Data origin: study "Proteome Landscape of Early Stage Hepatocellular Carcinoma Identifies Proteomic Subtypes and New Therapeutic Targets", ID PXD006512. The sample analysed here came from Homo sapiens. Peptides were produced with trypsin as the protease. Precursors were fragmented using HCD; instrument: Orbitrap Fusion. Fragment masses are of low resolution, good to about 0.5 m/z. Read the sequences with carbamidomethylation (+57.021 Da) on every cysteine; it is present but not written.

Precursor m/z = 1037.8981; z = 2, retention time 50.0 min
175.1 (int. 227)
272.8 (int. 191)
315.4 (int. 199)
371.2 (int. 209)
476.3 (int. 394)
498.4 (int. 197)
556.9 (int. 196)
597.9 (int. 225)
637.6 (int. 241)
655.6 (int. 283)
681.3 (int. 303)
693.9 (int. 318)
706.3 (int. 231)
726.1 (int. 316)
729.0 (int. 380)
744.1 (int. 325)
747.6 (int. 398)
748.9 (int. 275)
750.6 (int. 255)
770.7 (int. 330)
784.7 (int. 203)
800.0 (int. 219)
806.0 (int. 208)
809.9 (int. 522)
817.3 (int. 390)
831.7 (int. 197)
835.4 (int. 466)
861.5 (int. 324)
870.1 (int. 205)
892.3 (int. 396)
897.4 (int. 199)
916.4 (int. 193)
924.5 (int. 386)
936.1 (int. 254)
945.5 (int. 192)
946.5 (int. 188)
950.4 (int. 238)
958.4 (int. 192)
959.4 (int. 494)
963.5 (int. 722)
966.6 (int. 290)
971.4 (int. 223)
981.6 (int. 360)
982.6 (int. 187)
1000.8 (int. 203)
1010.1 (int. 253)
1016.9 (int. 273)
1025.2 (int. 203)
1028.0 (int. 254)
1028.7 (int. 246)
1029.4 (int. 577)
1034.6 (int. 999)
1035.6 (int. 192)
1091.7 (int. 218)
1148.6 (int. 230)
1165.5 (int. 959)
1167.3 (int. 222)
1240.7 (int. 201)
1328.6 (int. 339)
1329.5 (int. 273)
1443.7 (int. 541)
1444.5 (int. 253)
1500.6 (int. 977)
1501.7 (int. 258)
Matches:
- GAGGGGSMGDYMAQEDDWDR: 99%
Calculated mass: 2073.7793 Da | Precursor mass error: +1.1 ppm | Share of listed intensity explained: 36% | Bond coverage: 10 of 19 | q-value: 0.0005 | Source protein: Alpha-actinin-4 (ACTN4, O43707) | Location: 21-40 | Taxon: Homo sapiens | Precursor neutral mass: 2073.782 Da | Specificity: one end was not made by the enzyme
Marked peaks: 1034.6 (y8+); 1500.6 (y12+); 1165.5 (y9+); 963.5 (y7+); 1029.4 (precursor-H2O++); 1443.7 (y11+); 835.4 (y6+); 476.3 (y3+); 1328.6 (y10+); 1329.5 (y10+ iso1); 1501.7 (y12+ iso1); 706.3 (y5+); 175.1 (y1+); 945.5 (y7-H2O+ or y17++); 1035.6 (y8+ iso1)